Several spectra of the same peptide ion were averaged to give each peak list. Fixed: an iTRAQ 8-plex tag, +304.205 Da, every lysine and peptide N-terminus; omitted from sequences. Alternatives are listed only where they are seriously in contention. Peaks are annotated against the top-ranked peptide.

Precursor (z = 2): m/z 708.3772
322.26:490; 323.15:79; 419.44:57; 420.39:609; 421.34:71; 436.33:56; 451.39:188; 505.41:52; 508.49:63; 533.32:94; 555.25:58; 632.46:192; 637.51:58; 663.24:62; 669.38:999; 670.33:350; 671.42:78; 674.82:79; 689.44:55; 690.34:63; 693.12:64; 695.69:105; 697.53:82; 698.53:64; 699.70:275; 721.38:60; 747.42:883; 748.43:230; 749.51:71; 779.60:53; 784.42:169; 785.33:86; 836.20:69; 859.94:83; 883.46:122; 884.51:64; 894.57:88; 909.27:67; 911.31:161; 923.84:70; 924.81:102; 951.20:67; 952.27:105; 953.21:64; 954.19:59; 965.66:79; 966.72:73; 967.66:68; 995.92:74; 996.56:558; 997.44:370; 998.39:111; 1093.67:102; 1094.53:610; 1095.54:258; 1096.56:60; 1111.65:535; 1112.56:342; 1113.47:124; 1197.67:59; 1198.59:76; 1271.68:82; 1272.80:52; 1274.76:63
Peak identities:
322.26 → y2
420.39 → b1
421.34 → b1+i
451.39 → y3
505.41 → a2
533.32 → b2
632.46 → b3
669.38 → y5
670.33 → y5+i
699.70 → prec-H2O^2
747.42 → b4
748.43 → b4+i
784.42 → y6
785.33 → y6+i
883.46 → y7
884.51 → y7+i
894.57 → b5
965.66 → b6
996.56 → y8
997.44 → y8+i
1094.53 → b7
1095.54 → b7+i
Ranking:
1) DLVDFAEFR [secure, 99%]
Modified residues: only the fixed ones | Molecular formula: C58[13C]7H98N15[15N]O19 | Protein match: Photosystem I assembly factor PSA3, chloroplastic (PSA3, Q9M3C6) | Location: 84-92 | Order not fixed by the main ion series: F8-R9

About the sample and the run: Species sampled: Arabidopsis thaliana. Fragmentation was done with CID. Fragment m/z values are accurate only to about 0.5.